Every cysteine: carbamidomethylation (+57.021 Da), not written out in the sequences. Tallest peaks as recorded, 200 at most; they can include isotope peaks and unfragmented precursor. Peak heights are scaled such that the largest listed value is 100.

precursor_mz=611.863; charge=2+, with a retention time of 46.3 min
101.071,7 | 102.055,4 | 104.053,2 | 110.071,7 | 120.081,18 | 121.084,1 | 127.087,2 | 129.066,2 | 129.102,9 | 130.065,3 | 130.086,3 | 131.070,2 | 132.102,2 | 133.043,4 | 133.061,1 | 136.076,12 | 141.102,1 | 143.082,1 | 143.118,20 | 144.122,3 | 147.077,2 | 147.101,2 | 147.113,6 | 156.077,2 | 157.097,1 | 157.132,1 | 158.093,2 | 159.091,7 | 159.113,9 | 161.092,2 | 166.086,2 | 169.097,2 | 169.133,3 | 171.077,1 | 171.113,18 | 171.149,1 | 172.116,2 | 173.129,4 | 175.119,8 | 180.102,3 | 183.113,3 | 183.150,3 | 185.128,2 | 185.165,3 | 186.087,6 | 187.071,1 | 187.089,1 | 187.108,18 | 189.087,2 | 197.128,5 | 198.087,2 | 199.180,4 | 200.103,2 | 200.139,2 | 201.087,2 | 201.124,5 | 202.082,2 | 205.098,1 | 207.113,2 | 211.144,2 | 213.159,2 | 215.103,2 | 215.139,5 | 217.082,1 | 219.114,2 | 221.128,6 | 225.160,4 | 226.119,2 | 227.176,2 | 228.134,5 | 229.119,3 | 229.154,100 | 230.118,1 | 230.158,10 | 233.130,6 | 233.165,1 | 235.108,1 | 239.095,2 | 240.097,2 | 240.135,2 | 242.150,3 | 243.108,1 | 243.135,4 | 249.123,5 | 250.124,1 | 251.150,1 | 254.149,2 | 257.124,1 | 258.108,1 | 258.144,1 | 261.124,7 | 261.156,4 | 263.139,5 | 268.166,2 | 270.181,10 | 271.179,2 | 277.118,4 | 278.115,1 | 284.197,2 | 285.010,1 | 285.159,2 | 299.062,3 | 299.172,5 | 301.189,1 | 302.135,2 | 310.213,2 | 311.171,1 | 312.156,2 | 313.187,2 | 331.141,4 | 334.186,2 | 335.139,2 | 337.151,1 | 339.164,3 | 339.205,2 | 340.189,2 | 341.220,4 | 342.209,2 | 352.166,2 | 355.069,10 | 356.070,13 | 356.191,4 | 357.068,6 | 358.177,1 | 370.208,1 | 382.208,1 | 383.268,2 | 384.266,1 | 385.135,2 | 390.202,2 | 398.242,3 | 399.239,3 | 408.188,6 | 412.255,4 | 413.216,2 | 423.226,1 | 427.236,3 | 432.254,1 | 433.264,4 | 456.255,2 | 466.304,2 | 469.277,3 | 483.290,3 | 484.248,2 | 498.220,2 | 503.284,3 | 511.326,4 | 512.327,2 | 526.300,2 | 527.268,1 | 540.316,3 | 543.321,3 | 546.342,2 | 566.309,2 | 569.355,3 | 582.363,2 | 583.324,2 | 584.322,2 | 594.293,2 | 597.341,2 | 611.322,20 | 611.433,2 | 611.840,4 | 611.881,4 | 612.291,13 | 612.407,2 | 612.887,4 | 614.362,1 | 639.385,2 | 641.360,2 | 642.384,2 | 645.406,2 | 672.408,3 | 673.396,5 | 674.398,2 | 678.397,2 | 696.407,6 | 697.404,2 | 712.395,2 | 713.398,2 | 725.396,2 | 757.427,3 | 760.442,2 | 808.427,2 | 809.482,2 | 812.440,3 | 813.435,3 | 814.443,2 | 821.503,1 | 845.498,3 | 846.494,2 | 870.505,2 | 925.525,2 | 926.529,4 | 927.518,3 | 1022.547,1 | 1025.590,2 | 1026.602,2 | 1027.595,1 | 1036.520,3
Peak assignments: 229.154 = y2 | 143.118 = a2 | 171.113 = b2 | 230.158 = y2 13C | 270.181 = b3 | 101.071 = immonium Q | 696.407 = b9 | 186.087 = int AGG | 299.172 = int IGQ | 228.134 = int GGI | 511.326 = b6 | 341.220 = int AVLG | 356.191 = int GIGQ | 144.122 = a2 13C | 242.150 = int LGA | 512.327 = b6 13C | 712.395 = y8 | 582.363 = b7 | 211.144 = y2-H2O | 697.404 = b9 13C | 284.197 = int AVL | 172.116 = b2 13C | 639.385 = b8 | 809.482 = b10 | 713.398 = y8 13C | 340.189 = y3-NH3 | 641.360 = y7 | 132.102 = y1 | 200.103 = int GAA | 383.268 = b4 | 313.187 = int LGAA | 339.205 = y3-H2O | 678.397 = b9-H2O | 257.124 = int GAAG | 187.089 = int AGG 13C
Potential peptides: {"VAVLGAAGGIGQPL": "99%"}
Mods: none
Bonds covered: 10 of 13
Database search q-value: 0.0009
Neutral mass: 1221.711 Da
Cleavage: one end was not made by the enzyme
Order not shown by the fragments: V1-A2, G5-A6, G11-Q12

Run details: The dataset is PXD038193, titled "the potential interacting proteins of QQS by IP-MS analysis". The specimen is from Arabidopsis thaliana. The sample: material: anthers; time: flower stage 12-15; genotype: QQS overexpression (35S:QQS-GFP); extract: anti-GFP immunoprecipitation. The protease used was trypsin. The peptide ions were fragmented by HCD; the mass spectrometer was LTQ.